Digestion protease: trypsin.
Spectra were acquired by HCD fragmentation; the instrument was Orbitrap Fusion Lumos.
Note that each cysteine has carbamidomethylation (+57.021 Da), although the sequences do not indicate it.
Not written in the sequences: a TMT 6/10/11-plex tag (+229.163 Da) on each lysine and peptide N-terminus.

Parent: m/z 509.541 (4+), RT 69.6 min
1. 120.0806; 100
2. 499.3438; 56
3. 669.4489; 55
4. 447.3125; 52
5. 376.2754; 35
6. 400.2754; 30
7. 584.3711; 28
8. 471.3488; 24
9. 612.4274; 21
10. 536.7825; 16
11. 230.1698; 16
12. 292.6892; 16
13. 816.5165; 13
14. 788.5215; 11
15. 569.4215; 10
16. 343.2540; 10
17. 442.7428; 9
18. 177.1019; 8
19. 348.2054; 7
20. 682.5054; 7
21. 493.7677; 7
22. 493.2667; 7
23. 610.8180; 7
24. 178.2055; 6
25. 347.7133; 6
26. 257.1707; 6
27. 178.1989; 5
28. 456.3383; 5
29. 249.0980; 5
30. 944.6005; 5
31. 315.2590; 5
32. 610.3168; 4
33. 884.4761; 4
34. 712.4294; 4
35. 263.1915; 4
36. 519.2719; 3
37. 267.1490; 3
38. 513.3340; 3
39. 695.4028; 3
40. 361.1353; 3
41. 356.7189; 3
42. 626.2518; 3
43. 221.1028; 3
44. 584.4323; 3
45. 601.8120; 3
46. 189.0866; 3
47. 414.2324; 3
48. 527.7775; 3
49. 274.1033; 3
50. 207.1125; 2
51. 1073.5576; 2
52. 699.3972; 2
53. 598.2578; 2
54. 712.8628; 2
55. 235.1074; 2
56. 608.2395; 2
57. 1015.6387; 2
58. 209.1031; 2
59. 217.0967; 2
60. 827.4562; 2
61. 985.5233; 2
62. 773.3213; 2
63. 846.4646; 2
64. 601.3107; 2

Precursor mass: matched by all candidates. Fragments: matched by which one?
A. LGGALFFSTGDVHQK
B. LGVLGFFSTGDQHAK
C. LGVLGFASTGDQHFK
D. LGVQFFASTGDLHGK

Candidate B, LGVLGFFSTGDQHAK. Matched b and y ion counts: 3 for A, 20 for B, 8 for C and 4 for D.

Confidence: 99%
Ion assignments:
120.0806,immonium F
499.3438,b3
669.4489,b5
447.3125,y2
376.2754,y1
400.2754,b2
584.3711,y3
471.3488,a3
612.4274,b4
536.7825,y8²⁺
230.1698,intact tag
292.6892,y3²⁺
816.5165,b6
788.5215,a6
343.2540,b1
442.7428,y6²⁺
348.2054,y4-NH3²⁺
493.7677,y7²⁺ M+1
493.2667,y7²⁺
610.8180,y9²⁺ M+1
315.2590,a1
610.3168,y9²⁺
884.4761,y6
712.4294,y4
695.4028,y4-NH3
361.1353,internal STGD
356.7189,y4²⁺
584.4323,a4
189.0866,internal ST
414.2324,y5²⁺
527.7775,y8-H2O²⁺
274.1033,internal TGD
207.1125,internal FS-CO
235.1074,internal FS
209.1031,internal HA
217.0967,internal FS-H2O
827.4562,y5
985.5233,y7
601.3107,y9-H2O²⁺